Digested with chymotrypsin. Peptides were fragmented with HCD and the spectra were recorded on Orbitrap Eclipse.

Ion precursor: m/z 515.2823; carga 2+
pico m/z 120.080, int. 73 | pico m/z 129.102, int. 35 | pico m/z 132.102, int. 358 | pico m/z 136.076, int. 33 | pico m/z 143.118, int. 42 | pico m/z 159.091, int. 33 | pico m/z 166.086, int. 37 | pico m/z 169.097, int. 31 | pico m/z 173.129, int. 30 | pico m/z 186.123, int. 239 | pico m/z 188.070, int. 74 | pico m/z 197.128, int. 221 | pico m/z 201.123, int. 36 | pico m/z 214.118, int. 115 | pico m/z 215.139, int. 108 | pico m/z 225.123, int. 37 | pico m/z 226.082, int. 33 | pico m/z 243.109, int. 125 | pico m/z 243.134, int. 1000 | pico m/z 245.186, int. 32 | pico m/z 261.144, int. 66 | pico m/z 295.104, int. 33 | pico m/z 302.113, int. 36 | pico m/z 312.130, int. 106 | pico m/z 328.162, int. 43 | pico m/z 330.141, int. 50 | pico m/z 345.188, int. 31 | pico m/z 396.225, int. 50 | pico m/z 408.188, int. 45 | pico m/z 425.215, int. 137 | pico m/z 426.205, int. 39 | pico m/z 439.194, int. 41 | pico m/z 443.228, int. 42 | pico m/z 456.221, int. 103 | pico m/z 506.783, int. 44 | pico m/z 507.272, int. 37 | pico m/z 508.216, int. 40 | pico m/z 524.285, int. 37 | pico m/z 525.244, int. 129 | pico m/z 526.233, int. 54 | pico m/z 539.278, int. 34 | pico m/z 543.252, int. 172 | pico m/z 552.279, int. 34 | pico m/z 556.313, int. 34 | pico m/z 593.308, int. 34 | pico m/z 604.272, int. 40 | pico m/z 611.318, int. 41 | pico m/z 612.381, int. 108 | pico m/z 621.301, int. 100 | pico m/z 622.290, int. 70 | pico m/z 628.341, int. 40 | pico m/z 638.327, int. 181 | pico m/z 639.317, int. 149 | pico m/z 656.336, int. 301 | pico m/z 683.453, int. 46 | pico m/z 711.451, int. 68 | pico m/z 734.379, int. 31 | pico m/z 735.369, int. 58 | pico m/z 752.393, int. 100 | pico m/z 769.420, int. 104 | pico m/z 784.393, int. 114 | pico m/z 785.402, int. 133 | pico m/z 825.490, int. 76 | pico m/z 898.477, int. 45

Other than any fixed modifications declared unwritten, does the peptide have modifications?
None to report.

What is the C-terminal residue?
Leucine or isoleucine, symbol L/I.

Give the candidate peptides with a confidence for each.
NVNQSLLEL (0.99)

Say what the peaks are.
243.134 → y2-H2O
132.102 → y1
656.336 → b6
186.123 → a2
638.327 → b6-H2O
543.252 → b5
525.244 → b5-H2O
243.109 → int. NQ
214.118 → b2
312.130 → int. NQS-H2O
769.420 → b7
456.221 → b4
752.393 → b7-NH3
261.144 → y2
330.141 → int. NQS
328.162 → b3
443.228 → int. NQSL
439.194 → b4-NH3
628.341 → a6
201.123 → int. SL
173.129 → int. SL-CO

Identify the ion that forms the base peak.
The identity of the m/z 243.134 peak is y2-H2O: the last 2 residues (EL), charge 1+ after loss of water.

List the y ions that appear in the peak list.
y1 and y2.

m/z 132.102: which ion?
You are looking at y1 at m/z 132.102, which corresponds to the last residue (L), charge 1+.